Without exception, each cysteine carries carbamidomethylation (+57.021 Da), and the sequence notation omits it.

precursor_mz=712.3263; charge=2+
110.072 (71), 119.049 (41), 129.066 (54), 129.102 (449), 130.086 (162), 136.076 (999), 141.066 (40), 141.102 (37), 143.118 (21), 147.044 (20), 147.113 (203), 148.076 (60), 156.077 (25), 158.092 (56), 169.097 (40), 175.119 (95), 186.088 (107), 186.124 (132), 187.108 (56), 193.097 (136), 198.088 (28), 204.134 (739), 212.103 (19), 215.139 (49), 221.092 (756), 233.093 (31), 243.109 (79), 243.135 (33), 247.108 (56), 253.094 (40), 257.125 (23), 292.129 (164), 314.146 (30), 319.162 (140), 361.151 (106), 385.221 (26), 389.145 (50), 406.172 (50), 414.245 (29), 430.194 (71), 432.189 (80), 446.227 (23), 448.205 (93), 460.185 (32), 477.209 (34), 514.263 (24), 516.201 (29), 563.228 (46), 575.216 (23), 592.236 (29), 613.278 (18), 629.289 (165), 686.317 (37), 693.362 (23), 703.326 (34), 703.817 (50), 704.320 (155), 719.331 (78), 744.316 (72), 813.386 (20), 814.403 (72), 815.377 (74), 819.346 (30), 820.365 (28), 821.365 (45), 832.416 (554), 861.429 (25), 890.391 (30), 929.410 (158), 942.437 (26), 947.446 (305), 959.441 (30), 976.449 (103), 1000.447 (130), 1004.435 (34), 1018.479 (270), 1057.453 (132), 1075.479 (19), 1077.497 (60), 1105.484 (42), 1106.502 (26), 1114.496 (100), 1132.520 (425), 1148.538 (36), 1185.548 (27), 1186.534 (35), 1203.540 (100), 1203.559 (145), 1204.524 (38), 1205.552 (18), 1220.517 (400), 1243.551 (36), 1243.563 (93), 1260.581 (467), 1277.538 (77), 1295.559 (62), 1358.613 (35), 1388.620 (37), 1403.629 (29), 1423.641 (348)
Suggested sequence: YGANADLRDEDGK
Match confidence: high, 99%
Could also be: none
PTMs: none | Chemical formula: C58H90N18O24 | Precursor mass error: +0.4 ppm | Order not shown by the fragments: none
Matched peaks: 129.07 -> internal-GA, 129.10 -> y1-H2O, 130.09 -> y1-NH3, 136.08 -> Imm-Y, 147.11 -> y1, 158.09 -> internal-AN-CO, 186.09 -> internal-AN, 186.12 -> y2-H2O, 187.11 -> y2-NH3, 193.10 -> a2, 204.13 -> y2, 221.09 -> b2, 243.11 -> internal-GAN, 257.13 -> internal-ANA, 292.13 -> b3, 314.15 -> internal-GANA, 319.16 -> y3, 385.22 -> internal-DLR, 389.15 -> b4-NH3, 406.17 -> b4, 430.19 -> y4-H2O, 448.21 -> y4, 460.19 -> b5-NH3, 477.21 -> b5, 514.26 -> internal-LRDE, 516.20 -> internal-RDED, 563.23 -> y5, 592.24 -> b6, 703.33 -> precursor-H2O^2, 703.82 -> precursor-NH3^2, 719.33 -> y6, 814.40 -> y7-H2O, 832.42 -> y7, 861.43 -> b8, 947.45 -> y8, 976.45 -> b9, 1018.48 -> y9, 1077.50 -> a10, 1105.48 -> b10, 1132.52 -> y10, 1185.55 -> y11-H2O, 1186.53 -> y11-NH3, 1203.56 -> y11, 1220.52 -> b11, 1243.55 -> y12-NH3, 1260.58 -> y12, 1277.54 -> b12, 1423.64 -> precursor

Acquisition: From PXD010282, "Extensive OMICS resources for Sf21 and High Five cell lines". Organisms in this study: Spodoptera frugiperda and Trichoplusia ni. Recorded for this sample: strain: Sf21; material: cells; extract: tryptic peptides, high pH reversed-phase prefractionated; method: MaxQuant Andromeda peak list, HCD FTMS. Proteolytic enzyme: trypsin. The peak lists were processed by MaxQuant, which moves fragments of known charge to their 1+ m/z.